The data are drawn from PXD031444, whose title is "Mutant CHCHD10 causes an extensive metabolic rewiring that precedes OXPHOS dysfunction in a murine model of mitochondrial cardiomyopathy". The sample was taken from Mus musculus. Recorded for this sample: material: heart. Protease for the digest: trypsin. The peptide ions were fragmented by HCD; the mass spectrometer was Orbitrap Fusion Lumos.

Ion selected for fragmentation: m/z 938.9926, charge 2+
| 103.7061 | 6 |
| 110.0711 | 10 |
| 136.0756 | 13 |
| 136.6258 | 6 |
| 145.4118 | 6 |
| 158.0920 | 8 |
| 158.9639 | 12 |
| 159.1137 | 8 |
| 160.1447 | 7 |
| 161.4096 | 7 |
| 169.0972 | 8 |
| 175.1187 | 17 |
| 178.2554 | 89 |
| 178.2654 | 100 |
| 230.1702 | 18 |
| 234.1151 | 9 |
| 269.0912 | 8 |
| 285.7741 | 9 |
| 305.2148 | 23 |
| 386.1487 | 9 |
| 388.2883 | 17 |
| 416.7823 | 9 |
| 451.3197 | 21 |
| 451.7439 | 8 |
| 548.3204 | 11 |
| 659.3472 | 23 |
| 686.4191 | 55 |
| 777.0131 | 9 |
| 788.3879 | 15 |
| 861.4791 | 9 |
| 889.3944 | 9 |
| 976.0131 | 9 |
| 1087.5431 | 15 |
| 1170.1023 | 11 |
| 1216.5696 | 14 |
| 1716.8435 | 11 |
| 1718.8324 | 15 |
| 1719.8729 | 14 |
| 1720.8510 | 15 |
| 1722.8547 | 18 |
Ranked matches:
- (tmtpro)-GWLEAVEEPTQTGR, 0.99
Mods: a TMTpro tag on the N-terminus
Mass error: +2.9 ppm
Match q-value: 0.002
From protein: Cullin-associated NEDD8-dissociated protein 2 (Cand2, Q6ZQ73)
Protein positions: 411-424
Identified fragments: y1-NH3 158.0920; y1 175.1187; intact tag 305.2148; b2 548.3204; y6 659.3472; y7 788.3879; b5 861.4791; y10 1087.5431; y11 1216.5696